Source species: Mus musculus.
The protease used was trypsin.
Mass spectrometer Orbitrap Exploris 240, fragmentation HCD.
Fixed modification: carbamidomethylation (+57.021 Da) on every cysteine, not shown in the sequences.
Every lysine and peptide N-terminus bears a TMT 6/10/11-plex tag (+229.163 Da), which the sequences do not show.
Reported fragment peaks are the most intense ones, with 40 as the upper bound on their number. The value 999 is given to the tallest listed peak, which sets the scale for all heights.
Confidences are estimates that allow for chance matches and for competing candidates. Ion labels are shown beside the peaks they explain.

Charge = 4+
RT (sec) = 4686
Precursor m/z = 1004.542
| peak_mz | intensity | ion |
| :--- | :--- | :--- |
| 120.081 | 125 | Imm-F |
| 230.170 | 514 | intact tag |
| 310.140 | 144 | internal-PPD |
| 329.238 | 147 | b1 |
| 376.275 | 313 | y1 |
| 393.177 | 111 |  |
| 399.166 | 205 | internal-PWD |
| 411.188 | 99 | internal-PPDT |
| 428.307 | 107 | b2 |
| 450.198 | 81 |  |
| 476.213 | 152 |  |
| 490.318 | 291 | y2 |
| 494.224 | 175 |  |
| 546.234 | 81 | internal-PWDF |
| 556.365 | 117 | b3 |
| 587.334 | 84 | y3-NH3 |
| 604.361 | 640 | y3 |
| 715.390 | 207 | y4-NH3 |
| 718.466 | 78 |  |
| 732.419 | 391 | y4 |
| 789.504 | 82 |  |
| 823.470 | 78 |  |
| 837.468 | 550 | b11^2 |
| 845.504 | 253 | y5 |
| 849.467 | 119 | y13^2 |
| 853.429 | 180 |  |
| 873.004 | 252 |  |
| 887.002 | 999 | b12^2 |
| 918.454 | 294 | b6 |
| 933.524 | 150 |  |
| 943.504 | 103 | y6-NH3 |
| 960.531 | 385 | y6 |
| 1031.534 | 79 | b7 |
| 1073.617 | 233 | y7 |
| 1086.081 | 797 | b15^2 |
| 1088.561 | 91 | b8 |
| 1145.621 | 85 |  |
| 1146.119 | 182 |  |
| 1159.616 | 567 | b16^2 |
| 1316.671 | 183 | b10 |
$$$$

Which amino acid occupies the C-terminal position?
That is lysine (K).

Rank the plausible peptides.
VVQCSDLGLDKVPWDFPPDTTLLDLQNNK, probability 99%